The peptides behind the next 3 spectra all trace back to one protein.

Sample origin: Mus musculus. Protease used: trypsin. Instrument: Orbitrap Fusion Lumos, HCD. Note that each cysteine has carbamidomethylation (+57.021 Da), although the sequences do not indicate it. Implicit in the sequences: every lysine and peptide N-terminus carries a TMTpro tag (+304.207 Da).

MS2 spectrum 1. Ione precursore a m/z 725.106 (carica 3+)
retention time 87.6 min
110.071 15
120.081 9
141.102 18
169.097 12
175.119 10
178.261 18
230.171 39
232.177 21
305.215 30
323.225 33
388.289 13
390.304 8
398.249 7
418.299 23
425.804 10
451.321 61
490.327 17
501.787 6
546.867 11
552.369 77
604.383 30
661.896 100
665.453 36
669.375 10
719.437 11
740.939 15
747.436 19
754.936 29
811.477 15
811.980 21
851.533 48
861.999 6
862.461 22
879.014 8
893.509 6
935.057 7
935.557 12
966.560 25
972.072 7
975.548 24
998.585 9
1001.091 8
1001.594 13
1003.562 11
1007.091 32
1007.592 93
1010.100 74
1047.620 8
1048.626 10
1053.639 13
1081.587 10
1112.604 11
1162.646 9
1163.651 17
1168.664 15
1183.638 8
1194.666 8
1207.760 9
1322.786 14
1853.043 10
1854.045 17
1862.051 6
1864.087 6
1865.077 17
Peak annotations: 451.321 -> y1 +K, 552.369 -> y2 +T, 665.453 -> y3 +L, 851.533 -> y4 +W, 966.560 -> y5 +D, 1081.587 -> y6 +D, 1194.666 -> y7 +L, 418.299 -> b1 +L, 425.804 -> b2(2+) +K, 490.327 -> b3(2+) +E, 546.867 -> b4(2+) +L, 1207.760 -> b5 +D, 604.383 -> b5(2+), 1322.786 -> b6 +D, 661.896 -> b6(2+), 754.936 -> b7(2+) +W, 811.477 -> b8(2+) +L, 861.999 -> b9(2+) +T, 390.304 -> a1, 719.437 -> p-17(3+), 305.215 -> whole tag, 811.980 -> b8(2+)+i
Suggested sequence: LKELDDWLTK 99%

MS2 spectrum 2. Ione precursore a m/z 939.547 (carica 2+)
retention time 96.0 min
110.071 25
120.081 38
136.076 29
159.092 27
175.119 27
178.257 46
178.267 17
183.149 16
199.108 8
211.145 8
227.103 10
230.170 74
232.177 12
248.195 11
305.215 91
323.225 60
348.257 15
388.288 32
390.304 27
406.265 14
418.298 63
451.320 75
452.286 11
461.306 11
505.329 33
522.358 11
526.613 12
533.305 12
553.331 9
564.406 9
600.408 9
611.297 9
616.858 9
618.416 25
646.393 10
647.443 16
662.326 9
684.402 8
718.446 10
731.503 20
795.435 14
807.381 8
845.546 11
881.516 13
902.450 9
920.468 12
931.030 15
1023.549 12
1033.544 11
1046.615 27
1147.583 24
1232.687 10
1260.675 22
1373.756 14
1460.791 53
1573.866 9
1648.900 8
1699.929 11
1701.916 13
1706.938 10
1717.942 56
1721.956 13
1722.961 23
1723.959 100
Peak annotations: 175.119 -> y1 +R, 533.305 -> y5, 646.393 -> y6 +I, 1033.544 -> y9 +SNW, 1147.583 -> y10 +N, 1260.675 -> y11 +L, 1373.756 -> y12 +L, 1460.791 -> y13 +S, 418.298 -> b1 +L, 505.329 -> b2 +S, 618.416 -> b3 +L, 731.503 -> b4 +L, 845.546 -> b5 +N, 1046.615 -> b7 +SN, 1232.687 -> b8 +W, 600.408 -> b3-18, 390.304 -> a1, 931.030 -> p-17(2+), 159.092 -> immonium W, 305.215 -> whole tag
Suggested sequence: LSLLNSNWIAVTSR 99%

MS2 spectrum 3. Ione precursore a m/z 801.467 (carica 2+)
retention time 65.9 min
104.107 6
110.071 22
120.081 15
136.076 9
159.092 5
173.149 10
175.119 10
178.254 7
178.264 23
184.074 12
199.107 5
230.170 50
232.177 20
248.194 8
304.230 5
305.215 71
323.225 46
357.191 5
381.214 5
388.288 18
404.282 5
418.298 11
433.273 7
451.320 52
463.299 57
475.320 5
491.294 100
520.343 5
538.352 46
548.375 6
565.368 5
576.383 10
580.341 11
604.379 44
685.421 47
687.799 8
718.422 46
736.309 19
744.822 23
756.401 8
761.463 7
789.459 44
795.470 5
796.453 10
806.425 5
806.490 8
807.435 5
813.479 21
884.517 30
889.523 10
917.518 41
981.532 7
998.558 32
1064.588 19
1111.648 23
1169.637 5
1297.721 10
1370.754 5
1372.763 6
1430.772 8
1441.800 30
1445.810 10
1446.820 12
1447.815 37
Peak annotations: 451.320 -> y1 +K, 538.352 -> y2 +S, 685.421 -> y3 +F, 813.479 -> y4 +Q, 884.517 -> y5 +A, 998.558 -> y6 +N, 1111.648 -> y7 +I, 491.294 -> b1 +W, 604.379 -> b2 +I, 718.422 -> b3 +N, 789.459 -> b4 +A, 917.518 -> b5 +Q, 1064.588 -> b6 +F, 520.343 -> y2-18, 795.470 -> y4-18, 796.453 -> y4-17, 981.532 -> y6-17, 463.299 -> a1, 576.383 -> a2, 761.463 -> a4, 889.523 -> a5, 120.081 -> immonium F, 159.092 -> immonium W, 305.215 -> whole tag
Suggested sequence: WINAQFSK 99%

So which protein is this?
Dystrophin (Dmd, P11531).